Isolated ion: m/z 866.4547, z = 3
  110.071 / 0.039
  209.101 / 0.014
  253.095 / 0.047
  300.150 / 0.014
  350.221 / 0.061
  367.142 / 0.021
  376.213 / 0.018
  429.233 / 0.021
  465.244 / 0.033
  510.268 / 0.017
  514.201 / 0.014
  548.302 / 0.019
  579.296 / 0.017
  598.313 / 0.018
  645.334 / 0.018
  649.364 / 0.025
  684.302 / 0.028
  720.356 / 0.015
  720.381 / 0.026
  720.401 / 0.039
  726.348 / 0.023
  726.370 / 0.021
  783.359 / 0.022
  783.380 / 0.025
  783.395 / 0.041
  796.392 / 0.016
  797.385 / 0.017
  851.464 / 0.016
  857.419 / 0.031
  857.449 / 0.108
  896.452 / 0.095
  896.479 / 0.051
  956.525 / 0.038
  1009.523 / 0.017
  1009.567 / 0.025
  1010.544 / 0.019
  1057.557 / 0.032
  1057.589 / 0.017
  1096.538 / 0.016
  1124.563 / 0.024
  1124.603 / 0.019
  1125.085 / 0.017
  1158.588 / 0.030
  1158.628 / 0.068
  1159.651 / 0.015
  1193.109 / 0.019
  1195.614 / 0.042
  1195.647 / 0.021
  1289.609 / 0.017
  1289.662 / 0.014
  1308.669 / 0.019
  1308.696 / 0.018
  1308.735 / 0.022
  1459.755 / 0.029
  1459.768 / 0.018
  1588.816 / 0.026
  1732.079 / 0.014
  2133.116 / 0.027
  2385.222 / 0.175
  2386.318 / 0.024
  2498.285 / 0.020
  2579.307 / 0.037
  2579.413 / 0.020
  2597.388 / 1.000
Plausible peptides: {"VIHDNFGIIEGLMTTVHATTATQK": "high, 99%"}
PTMs: none
Theoretical neutral mass: 2596.3319 Da
Error: +4.0 ppm
Intensity explained: 39%
Order not shown by the fragments: T20-A21, T22-K24
Fragment matches: y(3)+ 376.213, y(5)+ 548.302, y(6)+ 649.364, y(7)+ 720.381, y(8)+ 857.449, y(8)++ 429.233, y(9)+ 956.525, y(10)+ 1057.557, y(11)+ 1158.628, y(12)+ 1289.662, y(12)++ 645.334, y(14)+ 1459.755, y(15)+ 1588.816, y(16)++ 851.464, y(20)+ 2133.116, y(21)++ 1124.563, y(22)+ 2385.222, y(22)++ 1193.109, y(23)+ 2498.285, b(3)+ 350.221, b(4)+ 465.244, b(5)+ 579.296, b(6)+ 726.348, b(7)+ 783.380, b(8)+ 896.452, b(9)+ 1009.567, b(11)+ 1195.614, b(11)++ 598.313, b(12)+ 1308.696, imm(H) 110.071

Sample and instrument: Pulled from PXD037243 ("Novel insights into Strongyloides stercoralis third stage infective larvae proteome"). Sampled organism(s): Strongyloides stercoralis. The study characterises the proteome of Strongyloides stercoralis infective third-stage larvae (iL3) cultured from the stool of an infected person. Identified proteins were annotated by GO and InterPro terms and screened for low homology and predicted B-cell epitopes to propose serodiagnostic candidates. There is no comparison between conditions. Recorded for this sample: material: infective third-stage larvae (iL3); time: 3 days agar plate culture; extract: RapiGest SF in TEAB lysate, tryptic digest. Digestion was done with trypsin. These spectra were measured on TripleTOF 5600.